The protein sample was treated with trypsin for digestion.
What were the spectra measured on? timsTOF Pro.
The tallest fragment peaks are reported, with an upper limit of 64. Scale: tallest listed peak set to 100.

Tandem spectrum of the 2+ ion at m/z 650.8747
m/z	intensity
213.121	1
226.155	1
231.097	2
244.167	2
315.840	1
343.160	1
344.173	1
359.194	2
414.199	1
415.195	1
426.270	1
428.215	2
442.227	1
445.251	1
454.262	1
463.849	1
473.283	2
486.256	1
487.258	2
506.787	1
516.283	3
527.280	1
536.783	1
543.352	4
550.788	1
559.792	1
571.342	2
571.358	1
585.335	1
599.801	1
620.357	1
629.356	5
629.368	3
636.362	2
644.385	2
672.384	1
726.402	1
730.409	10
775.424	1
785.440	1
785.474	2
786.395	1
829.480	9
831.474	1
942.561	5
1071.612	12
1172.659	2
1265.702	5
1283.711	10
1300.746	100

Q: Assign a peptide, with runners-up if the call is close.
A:
1) KTELVTIANSPK (firm)

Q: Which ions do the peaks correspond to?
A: [(1300.746, "prec"), (1071.612, "y10"), (730.409, "y7"), (829.480, "y8"), (942.561, "y9"), (629.356, "y6"), (543.352, "a5"), (516.283, "y5"), (244.167, "y2"), (428.215, "y4-NH3"), (785.474, "b7"), (1172.659, "y11"), (571.342, "b5"), (359.194, "b3"), (672.384, "b6"), (226.155, "y2-H2O"), (454.262, "b4-H2O"), (213.121, "b2-NH3")]